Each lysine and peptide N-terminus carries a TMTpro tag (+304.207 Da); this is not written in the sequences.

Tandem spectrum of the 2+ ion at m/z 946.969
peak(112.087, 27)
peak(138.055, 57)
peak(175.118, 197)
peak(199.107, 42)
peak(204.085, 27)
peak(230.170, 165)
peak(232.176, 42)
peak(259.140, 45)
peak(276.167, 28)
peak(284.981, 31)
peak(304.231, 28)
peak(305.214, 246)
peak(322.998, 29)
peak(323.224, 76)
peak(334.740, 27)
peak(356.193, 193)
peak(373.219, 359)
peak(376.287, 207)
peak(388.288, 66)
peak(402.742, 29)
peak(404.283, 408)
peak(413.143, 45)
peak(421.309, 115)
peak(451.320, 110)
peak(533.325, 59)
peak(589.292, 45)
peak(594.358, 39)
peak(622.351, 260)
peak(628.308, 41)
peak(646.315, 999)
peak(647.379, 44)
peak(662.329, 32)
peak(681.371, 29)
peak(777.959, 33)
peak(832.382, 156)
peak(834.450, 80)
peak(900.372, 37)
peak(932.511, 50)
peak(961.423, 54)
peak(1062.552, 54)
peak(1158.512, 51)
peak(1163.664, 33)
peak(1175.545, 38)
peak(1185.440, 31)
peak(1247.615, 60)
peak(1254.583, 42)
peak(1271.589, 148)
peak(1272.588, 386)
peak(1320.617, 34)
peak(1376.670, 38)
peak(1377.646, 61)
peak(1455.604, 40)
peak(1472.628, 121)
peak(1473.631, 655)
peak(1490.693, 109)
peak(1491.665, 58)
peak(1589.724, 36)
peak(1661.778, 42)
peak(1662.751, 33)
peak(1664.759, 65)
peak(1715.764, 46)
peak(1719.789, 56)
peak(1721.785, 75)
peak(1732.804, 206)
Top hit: VW[+31.9898]PNVEADGSEPTR, 0.90
PTMs: dioxidation on W2
Formula: C75[13C]7H126N20[15N]2O29
Explained intensity: 53%
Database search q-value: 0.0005
Organism: Mus musculus
Precursor neutral mass: 1891.923 Da
Residues the ladder does not order: P3-V5, A7-D8, S10-E11
Peaks accounted for:
  112.087 R-NH3 immonium
  175.118 y1
  199.107 internal PT
  259.140 y2-NH3
  276.167 y2
  305.214 whole tag
  356.193 y3-NH3
  373.219 y3
  376.287 a1
  404.283 b1
  589.292 y5
  594.358 a2
  622.351 b2
  628.308 y6-H2O
  646.315 y6
  832.382 y8
  932.511 b5
  961.423 y9
  1247.615 b8
  1271.589 y12
  1472.628 y13-NH3

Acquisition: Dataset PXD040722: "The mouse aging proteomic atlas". The biological material was derived from Mus musculus. The sample: strain: C57BL/6J; genotype: wild type; mixed in run: ages 6, 15, 24 and 30 months. Digestion enzyme: trypsin. Mass spectrometer: Orbitrap Fusion Lumos.